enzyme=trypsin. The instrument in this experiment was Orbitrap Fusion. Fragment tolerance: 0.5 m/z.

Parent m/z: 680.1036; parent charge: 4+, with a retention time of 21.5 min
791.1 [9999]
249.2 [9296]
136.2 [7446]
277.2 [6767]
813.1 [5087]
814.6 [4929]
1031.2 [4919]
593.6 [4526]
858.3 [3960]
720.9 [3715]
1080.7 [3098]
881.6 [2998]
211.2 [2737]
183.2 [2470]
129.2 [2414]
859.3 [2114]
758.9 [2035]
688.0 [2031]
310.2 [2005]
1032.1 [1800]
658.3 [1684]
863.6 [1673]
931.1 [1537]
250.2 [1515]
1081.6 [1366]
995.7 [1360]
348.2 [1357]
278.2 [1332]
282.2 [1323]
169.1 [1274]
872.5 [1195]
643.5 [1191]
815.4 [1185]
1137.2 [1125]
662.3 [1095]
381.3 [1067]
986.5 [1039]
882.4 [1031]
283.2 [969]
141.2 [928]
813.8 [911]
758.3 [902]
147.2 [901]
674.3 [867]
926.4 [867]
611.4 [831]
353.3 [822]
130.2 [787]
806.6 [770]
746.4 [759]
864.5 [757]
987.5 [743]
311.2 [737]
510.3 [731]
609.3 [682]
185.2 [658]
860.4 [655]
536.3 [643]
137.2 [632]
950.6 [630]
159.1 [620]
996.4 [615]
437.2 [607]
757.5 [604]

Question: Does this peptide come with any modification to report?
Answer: Modifications to report: none.

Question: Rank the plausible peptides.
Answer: YLAPLVAEVHPEQANVKPSNSYYK
How sure: near certain, 99%
Could also be: nothing close

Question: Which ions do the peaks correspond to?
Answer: y(21) 3+ at 791.1 | a(2) at 249.2 | imm Y at 136.2 | b(2) at 277.2 | y(14) 2+ at 813.1 | y(22) 3+ at 814.6 | y(18) 2+ at 1031.2 | y(7) at 858.3 | y(19) 3+ at 720.9 | y(19) 2+ at 1080.7 | y(15) 2+ at 881.6 | y(1)-H2O at 129.2 | y(7) 13C at 859.3 | y(18) 3+ at 688.0 | y(2) at 310.2 | y(17) 2+ at 995.7 | b(3) at 348.2 | y(15)-H2O 2+ at 872.5 | y(20) 2+ at 1137.2 | y(6) 2+ at 381.3 | y(8) at 986.5 | y(1) at 147.2 | y(5) at 674.3 | y(8) 13C at 987.5 | y(13) 3+ at 510.3

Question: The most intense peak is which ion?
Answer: The ion y(21) 3+ accounts for m/z 791.1: the last 21 residues (PLVAEVHPEQANVKPSNSYYK), charge 3+.

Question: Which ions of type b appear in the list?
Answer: b2 and b3.